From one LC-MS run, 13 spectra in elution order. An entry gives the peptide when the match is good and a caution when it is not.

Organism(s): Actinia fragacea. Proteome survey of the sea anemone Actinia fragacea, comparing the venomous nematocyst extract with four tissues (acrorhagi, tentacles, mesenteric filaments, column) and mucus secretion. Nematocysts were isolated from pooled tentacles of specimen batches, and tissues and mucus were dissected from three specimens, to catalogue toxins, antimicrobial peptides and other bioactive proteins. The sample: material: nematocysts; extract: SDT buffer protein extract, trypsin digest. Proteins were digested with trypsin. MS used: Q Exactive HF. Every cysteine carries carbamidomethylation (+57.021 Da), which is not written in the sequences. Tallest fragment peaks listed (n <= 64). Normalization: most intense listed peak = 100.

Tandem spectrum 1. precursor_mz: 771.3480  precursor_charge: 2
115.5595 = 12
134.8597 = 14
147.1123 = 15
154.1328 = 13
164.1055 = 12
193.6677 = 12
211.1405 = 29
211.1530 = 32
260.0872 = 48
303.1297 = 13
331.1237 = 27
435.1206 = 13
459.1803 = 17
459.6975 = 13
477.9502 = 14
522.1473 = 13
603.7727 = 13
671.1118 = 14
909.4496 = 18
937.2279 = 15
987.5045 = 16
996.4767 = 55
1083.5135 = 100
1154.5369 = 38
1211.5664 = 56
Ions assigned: no ion series assigned
Possible identities: no confident match

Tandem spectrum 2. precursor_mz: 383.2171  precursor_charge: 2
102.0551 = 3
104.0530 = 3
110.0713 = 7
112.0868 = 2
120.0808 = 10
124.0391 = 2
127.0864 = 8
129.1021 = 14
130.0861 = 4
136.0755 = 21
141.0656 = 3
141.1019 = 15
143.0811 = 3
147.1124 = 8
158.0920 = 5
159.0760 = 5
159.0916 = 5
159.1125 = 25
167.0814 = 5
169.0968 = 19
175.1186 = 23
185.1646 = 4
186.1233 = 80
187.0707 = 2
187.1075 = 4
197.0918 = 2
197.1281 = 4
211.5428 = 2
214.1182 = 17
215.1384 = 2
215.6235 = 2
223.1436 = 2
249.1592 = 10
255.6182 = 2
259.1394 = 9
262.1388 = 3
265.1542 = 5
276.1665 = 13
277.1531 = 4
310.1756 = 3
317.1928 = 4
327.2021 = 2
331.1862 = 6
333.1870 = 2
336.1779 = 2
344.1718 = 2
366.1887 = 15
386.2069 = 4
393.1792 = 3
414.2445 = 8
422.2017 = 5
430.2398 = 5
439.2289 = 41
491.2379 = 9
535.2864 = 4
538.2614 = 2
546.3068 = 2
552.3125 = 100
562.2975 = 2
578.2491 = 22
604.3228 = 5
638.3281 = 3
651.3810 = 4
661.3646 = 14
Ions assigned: no ion series assigned
Possible identities: not identified

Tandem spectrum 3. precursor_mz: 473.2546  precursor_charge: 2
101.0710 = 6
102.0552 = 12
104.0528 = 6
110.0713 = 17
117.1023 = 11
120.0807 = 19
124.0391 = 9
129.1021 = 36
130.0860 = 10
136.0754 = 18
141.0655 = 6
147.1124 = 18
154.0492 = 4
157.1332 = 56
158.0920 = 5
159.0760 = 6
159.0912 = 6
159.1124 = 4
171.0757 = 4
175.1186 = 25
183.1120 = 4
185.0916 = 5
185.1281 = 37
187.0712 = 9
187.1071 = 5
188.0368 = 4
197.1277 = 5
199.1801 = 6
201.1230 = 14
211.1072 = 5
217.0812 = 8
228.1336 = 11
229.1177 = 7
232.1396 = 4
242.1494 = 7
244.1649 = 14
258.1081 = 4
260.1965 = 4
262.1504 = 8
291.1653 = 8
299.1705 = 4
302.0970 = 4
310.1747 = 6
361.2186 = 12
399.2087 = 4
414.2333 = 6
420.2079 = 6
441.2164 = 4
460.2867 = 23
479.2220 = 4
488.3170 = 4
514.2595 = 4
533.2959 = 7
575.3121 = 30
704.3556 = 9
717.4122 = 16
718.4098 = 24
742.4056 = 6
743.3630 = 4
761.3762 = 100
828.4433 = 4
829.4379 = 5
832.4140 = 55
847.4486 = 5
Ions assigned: no ion series assigned
Possible identities: not identified

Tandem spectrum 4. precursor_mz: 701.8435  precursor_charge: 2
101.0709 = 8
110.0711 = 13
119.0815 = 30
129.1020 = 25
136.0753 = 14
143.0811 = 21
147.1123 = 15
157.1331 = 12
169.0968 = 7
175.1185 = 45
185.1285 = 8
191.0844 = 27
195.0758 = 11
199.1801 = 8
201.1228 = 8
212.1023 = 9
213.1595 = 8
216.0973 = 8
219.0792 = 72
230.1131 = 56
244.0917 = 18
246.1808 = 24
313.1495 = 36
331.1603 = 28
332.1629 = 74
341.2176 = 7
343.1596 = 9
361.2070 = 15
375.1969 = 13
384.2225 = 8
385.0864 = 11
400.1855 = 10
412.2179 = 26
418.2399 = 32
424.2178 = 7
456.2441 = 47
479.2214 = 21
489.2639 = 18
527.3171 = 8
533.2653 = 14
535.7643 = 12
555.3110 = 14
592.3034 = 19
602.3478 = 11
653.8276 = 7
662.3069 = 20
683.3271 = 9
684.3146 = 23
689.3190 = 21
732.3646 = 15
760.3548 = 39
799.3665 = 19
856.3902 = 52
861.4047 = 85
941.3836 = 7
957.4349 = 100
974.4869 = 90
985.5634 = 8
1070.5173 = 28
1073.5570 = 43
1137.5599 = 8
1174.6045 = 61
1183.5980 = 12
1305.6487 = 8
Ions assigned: no ion series assigned
Possible identities: not identified
Some peaks fit a peptide that may have been co-isolated: SMLITGHEDGSVR, 2+, precursor 701.34. Ions: 175.1185 [y1], 219.0792 [b2], 332.1629 [b3], 418.2399 [y4], 533.2653 [y5], 662.3069 [y6], 799.3665 [y7], 856.3902 [y8], 957.4349 [y9], 1070.5173 [y10]

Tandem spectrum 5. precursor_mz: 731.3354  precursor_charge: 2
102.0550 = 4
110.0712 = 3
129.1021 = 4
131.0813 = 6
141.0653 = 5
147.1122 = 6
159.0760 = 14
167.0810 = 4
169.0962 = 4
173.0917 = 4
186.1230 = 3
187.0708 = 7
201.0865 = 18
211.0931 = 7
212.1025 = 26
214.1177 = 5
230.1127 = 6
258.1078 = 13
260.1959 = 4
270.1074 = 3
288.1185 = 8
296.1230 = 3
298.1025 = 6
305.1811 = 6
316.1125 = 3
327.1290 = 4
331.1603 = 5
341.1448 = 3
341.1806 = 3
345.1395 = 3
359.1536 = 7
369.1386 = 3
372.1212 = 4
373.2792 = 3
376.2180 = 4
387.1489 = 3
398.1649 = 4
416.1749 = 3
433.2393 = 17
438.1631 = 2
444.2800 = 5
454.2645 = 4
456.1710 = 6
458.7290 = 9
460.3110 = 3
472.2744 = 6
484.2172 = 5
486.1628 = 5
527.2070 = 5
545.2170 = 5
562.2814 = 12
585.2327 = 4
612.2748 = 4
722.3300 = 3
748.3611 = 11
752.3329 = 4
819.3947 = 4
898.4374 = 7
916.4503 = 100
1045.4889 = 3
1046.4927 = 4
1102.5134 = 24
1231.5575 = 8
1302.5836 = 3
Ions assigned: no ion series assigned
Possible identities: unidentified
Some peaks fit a peptide that may have been co-isolated: ASAEGEPAWEGAGTK, 2+, precursor 730.84. Ions: 147.1122 [y1], 159.0760 [b2], 230.1127 [b3], 305.1811 [y3], 359.1536 [b4], 376.2180 [y4], 416.1749 [b5], 433.2393 [y5], 545.2170 [b6], 562.2814 [y6], 748.3611 [y7], 819.3947 [y8], 916.4503 [y9], 1045.4889 [y10], 1102.5134 [y11], 1231.5575 [y12]

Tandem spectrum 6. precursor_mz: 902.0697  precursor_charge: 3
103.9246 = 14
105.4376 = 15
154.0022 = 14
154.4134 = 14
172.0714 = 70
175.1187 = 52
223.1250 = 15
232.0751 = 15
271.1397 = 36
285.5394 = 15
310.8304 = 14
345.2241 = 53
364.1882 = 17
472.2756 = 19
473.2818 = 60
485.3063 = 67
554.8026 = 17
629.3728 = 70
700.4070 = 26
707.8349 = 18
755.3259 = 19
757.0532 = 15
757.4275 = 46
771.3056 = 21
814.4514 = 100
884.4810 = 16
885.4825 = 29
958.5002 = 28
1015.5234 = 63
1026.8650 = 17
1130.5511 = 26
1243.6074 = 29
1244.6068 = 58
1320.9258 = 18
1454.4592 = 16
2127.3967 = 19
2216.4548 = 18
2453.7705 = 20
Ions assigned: no ion series assigned
Possible identities: no reliable match

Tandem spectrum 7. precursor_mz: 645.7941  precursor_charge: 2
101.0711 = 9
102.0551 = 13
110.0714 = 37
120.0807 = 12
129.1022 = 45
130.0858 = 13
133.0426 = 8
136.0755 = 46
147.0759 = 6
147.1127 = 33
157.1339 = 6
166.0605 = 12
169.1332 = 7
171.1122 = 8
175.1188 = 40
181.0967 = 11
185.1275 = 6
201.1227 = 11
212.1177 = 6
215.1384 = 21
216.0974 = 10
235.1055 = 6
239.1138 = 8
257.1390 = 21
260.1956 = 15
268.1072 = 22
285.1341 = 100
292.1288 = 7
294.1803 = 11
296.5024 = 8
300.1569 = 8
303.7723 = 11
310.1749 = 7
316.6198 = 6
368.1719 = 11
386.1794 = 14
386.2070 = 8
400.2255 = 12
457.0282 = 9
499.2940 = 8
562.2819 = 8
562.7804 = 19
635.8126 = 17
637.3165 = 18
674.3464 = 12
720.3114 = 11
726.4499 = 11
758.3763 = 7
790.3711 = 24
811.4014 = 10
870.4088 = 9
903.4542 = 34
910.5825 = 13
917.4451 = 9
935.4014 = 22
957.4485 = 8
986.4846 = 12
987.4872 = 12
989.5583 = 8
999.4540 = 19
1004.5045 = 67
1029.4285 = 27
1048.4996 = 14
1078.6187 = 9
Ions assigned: no ion series assigned
Possible identities: unidentified

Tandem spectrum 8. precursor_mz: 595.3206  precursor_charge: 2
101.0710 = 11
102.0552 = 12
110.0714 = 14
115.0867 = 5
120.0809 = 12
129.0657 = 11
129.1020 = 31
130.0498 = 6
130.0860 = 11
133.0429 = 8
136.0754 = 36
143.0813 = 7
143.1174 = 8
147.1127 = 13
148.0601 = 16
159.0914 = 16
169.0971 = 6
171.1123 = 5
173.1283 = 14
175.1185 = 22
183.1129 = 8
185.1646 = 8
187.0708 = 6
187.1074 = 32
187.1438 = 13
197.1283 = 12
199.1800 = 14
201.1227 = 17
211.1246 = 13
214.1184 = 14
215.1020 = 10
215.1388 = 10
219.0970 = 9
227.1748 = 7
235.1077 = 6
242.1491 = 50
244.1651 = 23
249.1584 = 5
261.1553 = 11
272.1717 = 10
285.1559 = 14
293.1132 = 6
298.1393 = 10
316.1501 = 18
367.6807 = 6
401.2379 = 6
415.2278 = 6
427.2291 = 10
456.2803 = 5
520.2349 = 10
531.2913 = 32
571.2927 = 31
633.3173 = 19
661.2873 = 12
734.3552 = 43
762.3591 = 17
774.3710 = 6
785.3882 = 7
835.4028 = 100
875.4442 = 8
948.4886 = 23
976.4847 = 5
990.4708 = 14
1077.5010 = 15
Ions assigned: 835.4028 [y7], 242.1491 [b3], 734.3552 [y6], 136.0754 [imm. Y], 531.2913 [y9++], 571.2927 [y5], 948.4886 [y8], 175.1185 [y1], 129.0657 [b2], 101.0710 [a2], 272.1717 [y2], 367.6807 [y6++], 456.2803 [b5]
Possible identities:
1) GALITYGQNPR - 98%
Mods: none

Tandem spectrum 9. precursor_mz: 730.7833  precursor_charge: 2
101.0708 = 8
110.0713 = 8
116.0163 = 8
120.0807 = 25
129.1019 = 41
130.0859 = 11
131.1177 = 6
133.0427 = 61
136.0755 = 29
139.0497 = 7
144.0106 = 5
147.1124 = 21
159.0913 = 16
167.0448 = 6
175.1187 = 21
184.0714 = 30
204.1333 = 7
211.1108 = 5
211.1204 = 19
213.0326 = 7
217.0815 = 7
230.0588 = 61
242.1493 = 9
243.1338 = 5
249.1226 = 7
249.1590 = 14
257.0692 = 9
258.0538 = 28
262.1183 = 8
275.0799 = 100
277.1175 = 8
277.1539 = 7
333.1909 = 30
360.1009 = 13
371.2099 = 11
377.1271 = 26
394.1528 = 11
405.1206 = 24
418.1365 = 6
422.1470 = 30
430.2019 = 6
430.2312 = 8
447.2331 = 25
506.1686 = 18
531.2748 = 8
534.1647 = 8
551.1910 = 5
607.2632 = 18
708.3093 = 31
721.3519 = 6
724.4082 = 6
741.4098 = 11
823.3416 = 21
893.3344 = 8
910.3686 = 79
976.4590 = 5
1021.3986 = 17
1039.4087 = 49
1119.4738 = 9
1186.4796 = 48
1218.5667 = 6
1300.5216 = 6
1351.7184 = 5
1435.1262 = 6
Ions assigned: no ion series assigned
Possible identities: no reliable match

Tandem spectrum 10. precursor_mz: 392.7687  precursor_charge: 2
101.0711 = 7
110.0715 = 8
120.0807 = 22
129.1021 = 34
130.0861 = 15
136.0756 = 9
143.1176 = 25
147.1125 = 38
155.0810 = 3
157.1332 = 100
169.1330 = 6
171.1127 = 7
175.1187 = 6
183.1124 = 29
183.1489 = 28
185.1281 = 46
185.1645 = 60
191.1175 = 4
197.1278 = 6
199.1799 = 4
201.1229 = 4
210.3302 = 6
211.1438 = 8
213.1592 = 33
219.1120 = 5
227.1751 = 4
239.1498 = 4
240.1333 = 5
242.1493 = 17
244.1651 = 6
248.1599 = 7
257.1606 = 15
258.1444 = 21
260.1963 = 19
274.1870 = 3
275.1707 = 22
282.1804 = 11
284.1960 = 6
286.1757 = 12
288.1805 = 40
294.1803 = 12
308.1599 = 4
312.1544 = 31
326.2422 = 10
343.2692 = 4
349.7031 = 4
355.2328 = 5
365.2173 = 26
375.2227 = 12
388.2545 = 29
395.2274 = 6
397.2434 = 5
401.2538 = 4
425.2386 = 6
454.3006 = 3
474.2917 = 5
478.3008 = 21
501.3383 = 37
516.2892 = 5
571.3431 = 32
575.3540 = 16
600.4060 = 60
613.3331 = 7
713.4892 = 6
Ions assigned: 157.1332 [a2], 600.4060 [y5], 185.1281 [b2], 147.1125 [y1], 501.3383 [y4], 129.1021 [y1-H2O], 388.2545 [y3], 275.1707 [y2], 258.1444 [y2-NH3], 257.1606 [y2-H2O], 130.0861 [y1-NH3], 326.2422 [LVL internal], 101.0711 [imm. Q], 284.1960 [b3], 713.4892 [y6], 355.2328 [LLQ internal], 454.3006 [VLLQ internal]
Possible identities:
1) ALVLLQK - 95%
Mods: none

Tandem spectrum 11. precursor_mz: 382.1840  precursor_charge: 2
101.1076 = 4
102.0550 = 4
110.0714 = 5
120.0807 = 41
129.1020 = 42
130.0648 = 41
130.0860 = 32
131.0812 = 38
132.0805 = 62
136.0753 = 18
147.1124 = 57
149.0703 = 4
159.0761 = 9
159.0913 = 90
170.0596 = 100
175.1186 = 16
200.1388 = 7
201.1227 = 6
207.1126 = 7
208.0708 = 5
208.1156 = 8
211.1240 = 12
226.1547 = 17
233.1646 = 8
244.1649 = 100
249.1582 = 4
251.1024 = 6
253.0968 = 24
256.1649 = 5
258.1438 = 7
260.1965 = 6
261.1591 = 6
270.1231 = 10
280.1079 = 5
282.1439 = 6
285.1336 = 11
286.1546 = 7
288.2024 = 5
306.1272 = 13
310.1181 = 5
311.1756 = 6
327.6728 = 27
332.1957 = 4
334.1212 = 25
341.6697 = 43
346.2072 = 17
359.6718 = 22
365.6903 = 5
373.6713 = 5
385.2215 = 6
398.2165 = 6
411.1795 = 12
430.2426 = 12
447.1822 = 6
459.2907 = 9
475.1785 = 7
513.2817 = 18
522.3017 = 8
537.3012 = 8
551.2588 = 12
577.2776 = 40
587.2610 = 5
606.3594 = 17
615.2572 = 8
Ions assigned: no ion series assigned
Possible identities: no reliable match

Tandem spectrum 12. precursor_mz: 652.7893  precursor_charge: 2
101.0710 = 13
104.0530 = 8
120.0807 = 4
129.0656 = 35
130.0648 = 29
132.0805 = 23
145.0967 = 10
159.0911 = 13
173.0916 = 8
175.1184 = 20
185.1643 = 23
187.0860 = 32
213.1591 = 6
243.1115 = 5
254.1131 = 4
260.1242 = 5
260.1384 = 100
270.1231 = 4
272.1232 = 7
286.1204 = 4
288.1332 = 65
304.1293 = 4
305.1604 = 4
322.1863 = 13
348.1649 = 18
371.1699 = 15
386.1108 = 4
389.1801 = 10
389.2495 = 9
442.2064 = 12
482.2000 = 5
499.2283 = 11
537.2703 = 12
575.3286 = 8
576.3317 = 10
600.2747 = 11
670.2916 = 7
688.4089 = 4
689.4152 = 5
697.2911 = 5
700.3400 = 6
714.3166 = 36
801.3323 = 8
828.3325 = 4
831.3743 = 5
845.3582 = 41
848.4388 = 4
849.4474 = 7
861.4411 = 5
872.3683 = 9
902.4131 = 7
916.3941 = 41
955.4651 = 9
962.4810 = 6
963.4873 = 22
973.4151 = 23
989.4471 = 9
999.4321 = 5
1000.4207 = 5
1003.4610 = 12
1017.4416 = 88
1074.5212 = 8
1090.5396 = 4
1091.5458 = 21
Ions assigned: no ion series assigned
Possible identities: no peptide assigned

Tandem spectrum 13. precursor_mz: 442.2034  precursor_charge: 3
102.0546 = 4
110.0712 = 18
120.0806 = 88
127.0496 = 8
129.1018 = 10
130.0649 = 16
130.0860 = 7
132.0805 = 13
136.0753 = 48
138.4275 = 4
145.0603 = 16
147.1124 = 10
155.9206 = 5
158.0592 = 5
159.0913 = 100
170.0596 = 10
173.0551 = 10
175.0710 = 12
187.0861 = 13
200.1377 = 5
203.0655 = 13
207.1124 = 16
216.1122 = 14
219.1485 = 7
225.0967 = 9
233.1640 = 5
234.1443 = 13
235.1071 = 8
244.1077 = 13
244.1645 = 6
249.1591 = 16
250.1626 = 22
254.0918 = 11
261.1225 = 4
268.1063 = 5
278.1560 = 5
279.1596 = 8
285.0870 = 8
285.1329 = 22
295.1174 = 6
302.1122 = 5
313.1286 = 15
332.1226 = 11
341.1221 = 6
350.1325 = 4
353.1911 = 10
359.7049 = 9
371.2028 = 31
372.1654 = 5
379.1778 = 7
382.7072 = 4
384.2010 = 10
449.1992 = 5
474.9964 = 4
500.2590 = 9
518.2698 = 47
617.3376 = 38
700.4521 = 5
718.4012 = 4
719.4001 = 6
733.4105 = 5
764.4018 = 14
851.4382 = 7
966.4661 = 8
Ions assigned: no ion series assigned
Possible identities: no reliable match